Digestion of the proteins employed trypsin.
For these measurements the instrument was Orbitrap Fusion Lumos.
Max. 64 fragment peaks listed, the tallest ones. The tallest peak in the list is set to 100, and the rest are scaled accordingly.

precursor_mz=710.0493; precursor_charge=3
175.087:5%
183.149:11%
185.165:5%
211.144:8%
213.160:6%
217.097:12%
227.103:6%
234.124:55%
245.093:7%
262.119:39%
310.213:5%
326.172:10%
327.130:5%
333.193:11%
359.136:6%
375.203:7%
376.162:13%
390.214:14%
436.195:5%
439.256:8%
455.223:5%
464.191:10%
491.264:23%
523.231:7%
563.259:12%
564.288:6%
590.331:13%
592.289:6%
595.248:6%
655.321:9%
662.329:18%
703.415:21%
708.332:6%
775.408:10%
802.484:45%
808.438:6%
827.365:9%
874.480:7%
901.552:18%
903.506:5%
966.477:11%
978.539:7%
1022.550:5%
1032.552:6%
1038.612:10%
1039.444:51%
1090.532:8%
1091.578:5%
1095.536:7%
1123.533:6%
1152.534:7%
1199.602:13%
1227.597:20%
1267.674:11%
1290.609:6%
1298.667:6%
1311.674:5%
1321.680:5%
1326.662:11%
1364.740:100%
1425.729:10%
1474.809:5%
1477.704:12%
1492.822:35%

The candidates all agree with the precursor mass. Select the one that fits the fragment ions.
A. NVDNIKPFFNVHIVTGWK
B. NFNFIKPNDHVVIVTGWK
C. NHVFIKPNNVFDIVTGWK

B

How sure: 99%
Ions assigned: 234.124 = a2, 245.093 = b2-NH3, 262.119 = b2, 327.130 = PND internal, 333.193 = y2, 359.136 = b3-NH3, 375.203 = NFI internal, 376.162 = b3, 390.214 = y3, 455.223 = KPND internal, 464.191 = PNDH internal, 491.264 = y4, 523.231 = b4, 563.259 = PNDHV internal, 590.331 = y5, 655.321 = b11-NH3 2+, 662.329 = PNDHVV internal, 703.415 = y6, 802.484 = y7, 901.552 = y8, 1038.612 = y9, 1090.532 = b9, 1199.602 = a10, 1227.597 = b10, 1267.674 = y11, 1298.667 = a11, 1326.662 = b11, 1364.740 = y12, 1425.729 = b12, 1474.809 = y13-H2O, 1492.822 = y13
Probable second peptide in the scan: IVPIVEPEVLPDGDHDLDR, charge 3, m/z 710.04; its peaks: 213.160 = b2, 310.213 = b3, 827.365 = y7, 1039.444 = y9, 1152.534 = y10, 1477.704 = y13